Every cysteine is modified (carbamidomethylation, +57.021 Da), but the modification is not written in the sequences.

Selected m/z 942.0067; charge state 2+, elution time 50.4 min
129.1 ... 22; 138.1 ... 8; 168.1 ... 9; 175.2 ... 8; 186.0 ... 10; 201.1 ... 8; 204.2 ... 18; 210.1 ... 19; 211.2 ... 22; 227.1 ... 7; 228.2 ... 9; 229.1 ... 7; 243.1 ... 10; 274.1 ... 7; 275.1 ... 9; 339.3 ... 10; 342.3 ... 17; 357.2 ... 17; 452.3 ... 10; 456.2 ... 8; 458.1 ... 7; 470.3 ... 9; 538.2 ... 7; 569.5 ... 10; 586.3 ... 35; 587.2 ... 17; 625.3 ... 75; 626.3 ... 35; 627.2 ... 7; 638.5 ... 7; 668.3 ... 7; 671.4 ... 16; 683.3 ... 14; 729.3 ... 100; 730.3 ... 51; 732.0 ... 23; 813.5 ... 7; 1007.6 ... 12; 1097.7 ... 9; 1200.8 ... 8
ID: KGEMPVSGLAVGSTLPSPR
Confidence in the match: 0.90
PTMs: none | Elemental formula: C81H139N23O26S | Calculated mass: 1881.9982 Da | Precursor error: +0.3 ppm | Explained intensity: 50% | Backbone bonds with an ion: 7 of 18 | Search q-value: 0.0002 | Protein match: Isoform 3 of GON-4-like protein (GON4L, Q3T8J9-3) | Location: 1941-1959 | Organism: Homo sapiens | Stretches of unproven order: K1-G2, E3-P5, V6-S7, L9-T14, P16-P18
Assignments: b2-18 at 168.1, y1 at 175.2, b2 at 186.0, y3-17 at 342.3, y4 at 456.2, y5 at 569.5, b6-17 at 625.3, b6-17 13C at 626.3, y14^2+ at 671.4, b7 at 729.3, b7 13C at 730.3, y11 at 1097.7

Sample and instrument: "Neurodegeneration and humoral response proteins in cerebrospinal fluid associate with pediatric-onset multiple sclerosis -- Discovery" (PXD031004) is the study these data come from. Derived from Homo sapiens. Sample conditions: material: cerebrospinal fluid; time: first demyelinating attack. Enzyme: trypsin. What were the spectra measured on? Orbitrap Fusion. MS2 resolution: low (0.5 m/z tolerance).